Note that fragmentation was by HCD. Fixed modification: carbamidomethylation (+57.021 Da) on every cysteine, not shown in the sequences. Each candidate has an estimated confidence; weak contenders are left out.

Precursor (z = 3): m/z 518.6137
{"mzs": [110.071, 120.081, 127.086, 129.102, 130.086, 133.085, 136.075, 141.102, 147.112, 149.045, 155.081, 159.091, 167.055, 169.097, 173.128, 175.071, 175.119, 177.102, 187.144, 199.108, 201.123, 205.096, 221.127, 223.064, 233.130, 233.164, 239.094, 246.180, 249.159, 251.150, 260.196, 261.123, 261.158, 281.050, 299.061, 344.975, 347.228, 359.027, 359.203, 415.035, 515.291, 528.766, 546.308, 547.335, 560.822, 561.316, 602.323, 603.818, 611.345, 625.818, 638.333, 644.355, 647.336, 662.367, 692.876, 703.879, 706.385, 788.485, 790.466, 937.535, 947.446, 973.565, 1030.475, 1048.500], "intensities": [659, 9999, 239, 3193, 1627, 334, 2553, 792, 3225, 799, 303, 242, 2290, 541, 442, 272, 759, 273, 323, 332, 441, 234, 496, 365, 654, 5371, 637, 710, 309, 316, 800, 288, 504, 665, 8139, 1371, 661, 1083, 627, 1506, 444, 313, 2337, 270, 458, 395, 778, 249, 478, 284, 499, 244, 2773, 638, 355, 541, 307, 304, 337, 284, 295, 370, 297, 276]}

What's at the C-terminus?
It is lysine (K).

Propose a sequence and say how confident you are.
FISN[Deamidated]GPFKDTVTVK 0.99

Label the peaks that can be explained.
120.081 -> Imm-F; 127.086 -> internal GP-CO; 129.102 -> y1-H2O; 130.086 -> y1-NH3; 147.112 -> y1; 155.081 -> internal GP; 173.128 -> internal IS-CO; 201.123 -> internal IS; 233.164 -> a2; 246.180 -> y2; 261.158 -> b2; 347.228 -> y3; 546.308 -> y10 2+; 547.335 -> y5; 603.818 -> y11 2+; 638.333 -> y12-H2O 2+; 644.355 -> y6-H2O; 647.336 -> y12 2+; 662.367 -> y6; 703.879 -> y13 2+; 790.466 -> y7; 937.535 -> y8

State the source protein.
Cadherin-11 (CDH11, P55287), residues 358 to 371.

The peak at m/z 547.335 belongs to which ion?
At m/z 547.335 the ion is y5, which denotes the last 5 residues (TVTVK), charge 1+.

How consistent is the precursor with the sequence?
Error +3.6 ppm vs. calculated m/z 518.6118.